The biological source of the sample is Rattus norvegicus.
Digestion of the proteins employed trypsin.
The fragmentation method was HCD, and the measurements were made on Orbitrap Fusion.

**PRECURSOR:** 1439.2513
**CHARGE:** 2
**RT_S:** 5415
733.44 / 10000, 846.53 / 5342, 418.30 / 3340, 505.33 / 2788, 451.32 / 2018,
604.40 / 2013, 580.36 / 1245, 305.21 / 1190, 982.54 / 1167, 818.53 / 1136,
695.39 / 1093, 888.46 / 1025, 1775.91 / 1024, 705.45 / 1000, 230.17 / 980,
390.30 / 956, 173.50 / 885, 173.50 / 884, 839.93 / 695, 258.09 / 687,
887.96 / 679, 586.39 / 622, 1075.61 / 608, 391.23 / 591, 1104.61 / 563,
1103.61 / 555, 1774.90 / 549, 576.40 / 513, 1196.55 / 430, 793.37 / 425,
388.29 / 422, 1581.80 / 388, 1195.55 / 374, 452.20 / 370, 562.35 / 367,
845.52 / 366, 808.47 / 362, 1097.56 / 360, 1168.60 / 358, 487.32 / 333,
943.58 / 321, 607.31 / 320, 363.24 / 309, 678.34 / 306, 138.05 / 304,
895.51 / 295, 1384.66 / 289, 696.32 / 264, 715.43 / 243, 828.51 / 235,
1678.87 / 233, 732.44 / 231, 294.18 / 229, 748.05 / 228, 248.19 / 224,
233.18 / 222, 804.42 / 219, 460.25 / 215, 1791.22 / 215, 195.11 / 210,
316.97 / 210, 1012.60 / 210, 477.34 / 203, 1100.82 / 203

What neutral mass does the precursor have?
From (m/z − 1.00728) × 2 we get 2876.488 Da.

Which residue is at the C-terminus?
Lysine, K.

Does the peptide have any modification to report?
Yes, this peptide has a TMTpro tag on the N-terminus, carbamidomethylation on C7 and a TMTpro tag on K21.

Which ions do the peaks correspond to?
* 733.44 = b4
* 846.53 = b5
* 418.30 = b1
* 505.33 = b2
* 451.32 = y1
* 604.40 = b3
* 580.36 = y2
* 305.21 = whole tag
* 982.54 = y6
* 818.53 = a5
* 695.39 = y3
* 888.46 = y14++ isotope
* 1775.91 = y14 isotope
* 705.45 = a4
* 390.30 = a1
* 258.09 = PC[Carbamidomethyl] internal
* 887.96 = y14++
* 586.39 = b3-H2O
* 1075.61 = a7
* 391.23 = PPPV internal
* 1104.61 = b7 isotope
* 1103.61 = b7
* 1774.90 = y14
* 576.40 = a3
* 452.20 = PC[Carbamidomethyl]PP internal
* 562.35 = y2-H2O
* 808.47 = y4
* 1097.56 = y7
* 1168.60 = y8
* 487.32 = b2-H2O
* 943.58 = b6
* 607.31 = PPPVSE internal
* 895.51 = y5
* 715.43 = b4-H2O
* 828.51 = b5-H2O
* 294.18 = PPV internal
* 195.11 = PP internal
* 477.34 = a2

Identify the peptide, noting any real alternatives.
[TMTpro]-LSVEIPC[Carbamidomethyl]PPPVSEADSSIDEK[TMTpro] - 99%

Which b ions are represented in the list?
b1, b2, b3, b4, b5, b6 and b7.